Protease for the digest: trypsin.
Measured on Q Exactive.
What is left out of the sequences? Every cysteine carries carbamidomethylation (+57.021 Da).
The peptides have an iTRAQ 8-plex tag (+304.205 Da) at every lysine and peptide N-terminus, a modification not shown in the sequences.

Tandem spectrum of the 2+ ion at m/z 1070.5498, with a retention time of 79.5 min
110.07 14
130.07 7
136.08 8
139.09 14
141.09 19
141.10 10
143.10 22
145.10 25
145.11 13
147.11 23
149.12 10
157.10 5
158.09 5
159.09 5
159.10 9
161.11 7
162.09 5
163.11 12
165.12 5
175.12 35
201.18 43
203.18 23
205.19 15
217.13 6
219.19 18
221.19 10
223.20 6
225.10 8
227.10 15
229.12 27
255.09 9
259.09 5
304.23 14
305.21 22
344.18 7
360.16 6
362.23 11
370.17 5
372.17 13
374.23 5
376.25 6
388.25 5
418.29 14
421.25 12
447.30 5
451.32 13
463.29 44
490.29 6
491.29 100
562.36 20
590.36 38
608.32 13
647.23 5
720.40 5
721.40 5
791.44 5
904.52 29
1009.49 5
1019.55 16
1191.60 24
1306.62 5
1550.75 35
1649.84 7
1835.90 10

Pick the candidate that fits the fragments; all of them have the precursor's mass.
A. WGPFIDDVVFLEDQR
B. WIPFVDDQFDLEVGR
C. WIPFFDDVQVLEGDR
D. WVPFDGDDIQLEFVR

The answer is WVPFDGDDIQLEFVR, option D.

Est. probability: 0.99
Assignments:
158.09  y1-NH3
159.09  W immonium
175.12  y1
229.12  internal DI
360.16  internal PFD
421.25  y3
463.29  a1
491.29  b1
562.36  a2
590.36  b2
647.23  internal PFDGDD
791.44  y6
904.52  y7
1019.55  y8
1191.60  y10
1306.62  y11
1550.75  y13
1649.84  y14